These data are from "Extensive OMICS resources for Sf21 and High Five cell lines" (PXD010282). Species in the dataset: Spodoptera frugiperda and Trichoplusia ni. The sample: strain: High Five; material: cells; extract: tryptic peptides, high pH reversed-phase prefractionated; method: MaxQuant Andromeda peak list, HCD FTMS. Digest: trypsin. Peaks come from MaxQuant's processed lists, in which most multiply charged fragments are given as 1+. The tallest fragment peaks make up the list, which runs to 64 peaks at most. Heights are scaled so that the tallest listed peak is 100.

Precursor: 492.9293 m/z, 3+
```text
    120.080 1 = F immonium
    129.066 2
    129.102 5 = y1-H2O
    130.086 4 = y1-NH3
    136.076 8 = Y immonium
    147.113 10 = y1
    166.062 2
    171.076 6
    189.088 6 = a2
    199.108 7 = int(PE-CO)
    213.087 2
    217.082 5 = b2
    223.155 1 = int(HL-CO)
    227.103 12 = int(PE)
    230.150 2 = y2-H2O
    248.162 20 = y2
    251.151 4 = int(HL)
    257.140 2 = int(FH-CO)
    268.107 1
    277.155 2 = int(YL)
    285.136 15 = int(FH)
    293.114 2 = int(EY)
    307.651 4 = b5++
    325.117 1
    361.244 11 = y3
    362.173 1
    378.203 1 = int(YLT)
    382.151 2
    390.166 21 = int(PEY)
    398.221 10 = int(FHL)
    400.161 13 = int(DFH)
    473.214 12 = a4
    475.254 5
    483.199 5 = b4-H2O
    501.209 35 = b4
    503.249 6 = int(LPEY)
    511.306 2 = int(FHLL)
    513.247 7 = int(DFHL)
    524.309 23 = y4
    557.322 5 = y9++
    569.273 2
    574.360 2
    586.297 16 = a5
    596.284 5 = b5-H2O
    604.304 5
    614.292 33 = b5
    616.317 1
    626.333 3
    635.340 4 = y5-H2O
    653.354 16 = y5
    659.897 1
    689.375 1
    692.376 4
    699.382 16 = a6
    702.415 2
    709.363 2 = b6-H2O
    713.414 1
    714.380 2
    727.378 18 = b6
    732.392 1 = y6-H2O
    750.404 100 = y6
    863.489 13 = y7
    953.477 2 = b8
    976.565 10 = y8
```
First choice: TDFHLLPEYLTK
Probability correct: 99%
PTMs: none | Calculated monoisotopic mass: 1475.7660 Da | Bonds covered: 10 of 11 | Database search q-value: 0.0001 | Protein's organism: Trichoplusia ni